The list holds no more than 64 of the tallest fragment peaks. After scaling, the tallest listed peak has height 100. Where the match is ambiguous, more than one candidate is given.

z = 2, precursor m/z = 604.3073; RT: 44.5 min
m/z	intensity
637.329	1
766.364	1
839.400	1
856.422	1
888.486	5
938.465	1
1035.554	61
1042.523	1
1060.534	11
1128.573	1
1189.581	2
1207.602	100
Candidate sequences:
#1 GDLREERVSF, 0.99
Chemical formula: C51H82N16O18; Calculated mass: 1206.5993 Da; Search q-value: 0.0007; Neutral mass: 1206.600 Da
Annotation: [(637.329, "y5"), (766.364, "y6"), (839.400, "b7-NH3"), (856.422, "b7"), (938.465, "b8-NH3"), (1035.554, "y8"), (1042.523, "b9"), (1207.602, "prec")]

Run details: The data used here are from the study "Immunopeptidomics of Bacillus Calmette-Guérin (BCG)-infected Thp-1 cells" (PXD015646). Conditions of this sample: organism: Homo sapiens infected with Mycobacterium bovis BCG; strain: THP-1; material: macrophage-like cells (PMA-differentiated); treatment: infection with BCG-GFP; extract: HLA class I-bound peptides (W6/32 immunoprecipitation); fraction: pooled odd HPLC fractions. Digestion: none; peptides measured without protease treatment. Instrument: Orbitrap Fusion Lumos.